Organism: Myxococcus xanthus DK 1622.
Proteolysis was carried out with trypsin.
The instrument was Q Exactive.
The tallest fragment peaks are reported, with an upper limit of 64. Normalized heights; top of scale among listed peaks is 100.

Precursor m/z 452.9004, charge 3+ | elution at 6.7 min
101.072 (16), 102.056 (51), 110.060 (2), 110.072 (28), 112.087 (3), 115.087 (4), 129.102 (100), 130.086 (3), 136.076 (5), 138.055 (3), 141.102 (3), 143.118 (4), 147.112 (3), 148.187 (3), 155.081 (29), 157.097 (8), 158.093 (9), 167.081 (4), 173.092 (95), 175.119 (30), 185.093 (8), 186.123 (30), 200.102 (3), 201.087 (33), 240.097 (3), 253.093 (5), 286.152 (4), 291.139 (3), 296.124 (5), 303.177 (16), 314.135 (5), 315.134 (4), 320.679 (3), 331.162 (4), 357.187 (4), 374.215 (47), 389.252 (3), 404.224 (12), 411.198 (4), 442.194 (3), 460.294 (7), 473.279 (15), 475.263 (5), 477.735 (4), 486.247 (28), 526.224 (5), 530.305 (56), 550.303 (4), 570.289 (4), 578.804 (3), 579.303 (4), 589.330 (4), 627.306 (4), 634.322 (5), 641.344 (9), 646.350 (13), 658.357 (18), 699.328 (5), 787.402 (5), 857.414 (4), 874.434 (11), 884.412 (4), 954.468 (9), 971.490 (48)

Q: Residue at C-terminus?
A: Arginine, R.

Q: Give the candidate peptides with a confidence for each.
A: AEGKPSEQGVAQR
Est. probability: 99%

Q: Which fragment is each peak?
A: y1 at 175.119 | y2 at 303.177 | y3 at 374.215 | y4 at 473.279 | y5 at 530.305 | y6 at 658.357 | y7 at 787.402 | y8 at 874.434 | y9 at 971.490 | y9²⁺ at 486.247 | y10²⁺ at 550.303 | y11²⁺ at 578.804 | b2 at 201.087 | b6 at 570.289 | b7 at 699.328 | b9 at 884.412 | y1-NH3 at 158.093 | y2-NH3 at 286.152 | y3-NH3 at 357.187 | y6-NH3 at 641.344 | y8-NH3 at 857.414 | y9-NH3 at 954.468 | y9-NH3²⁺ at 477.735 | y12-H2O²⁺ at 634.322 | b3-H2O at 240.097 | b4-NH3²⁺ at 185.093 | a2 at 173.092 | int GV-CO at 129.102 | int GV at 157.097 | int GK at 186.123 | int AQ at 200.102 | int PSE-H2O at 296.124 | int PSE at 314.135 | int PSEQ at 442.194 | imm(Q) at 101.072 | imm(E) at 102.056 | imm(R-NH3) at 112.087 | y11²⁺+i at 579.303